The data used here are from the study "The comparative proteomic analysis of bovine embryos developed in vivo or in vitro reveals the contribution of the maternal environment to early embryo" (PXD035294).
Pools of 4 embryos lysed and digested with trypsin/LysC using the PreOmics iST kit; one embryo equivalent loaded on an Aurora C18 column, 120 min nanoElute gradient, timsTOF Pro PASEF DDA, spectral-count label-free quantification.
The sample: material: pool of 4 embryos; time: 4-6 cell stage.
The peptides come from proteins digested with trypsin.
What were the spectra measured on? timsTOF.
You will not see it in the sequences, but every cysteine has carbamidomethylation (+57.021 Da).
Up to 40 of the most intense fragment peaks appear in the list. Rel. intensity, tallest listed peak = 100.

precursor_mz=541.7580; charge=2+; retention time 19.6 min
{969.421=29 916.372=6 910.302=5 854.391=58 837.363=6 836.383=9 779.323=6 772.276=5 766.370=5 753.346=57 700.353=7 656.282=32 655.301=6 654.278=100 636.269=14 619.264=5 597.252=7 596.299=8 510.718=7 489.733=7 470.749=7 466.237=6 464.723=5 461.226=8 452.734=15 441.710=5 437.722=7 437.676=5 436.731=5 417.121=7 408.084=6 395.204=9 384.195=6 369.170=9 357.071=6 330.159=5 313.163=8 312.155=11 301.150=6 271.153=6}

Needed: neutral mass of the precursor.
1081.501 Da, i.e. (m/z − 1.00728) × 2.

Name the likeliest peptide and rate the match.
LDTVGSDGYR
Assignment confidence: 0.99

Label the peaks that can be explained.
y3 395.204, y5 597.252, y6 654.278, y7 753.346, y8 854.391, y9 969.421, b3 330.159, y6-18 636.269, y8-18 836.383, y8-17 837.363, b3-18 312.155

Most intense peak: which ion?
The annotation at m/z 654.278 is y6, which stands for the last 6 residues (GSDGYR), charge 1+.

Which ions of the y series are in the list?
y3, y5, y6, y7, y8 and y9.

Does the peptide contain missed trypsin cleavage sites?
No missed sites.

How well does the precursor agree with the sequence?
Taking 541.7593 as the calculated m/z, the error equals -2.4 ppm.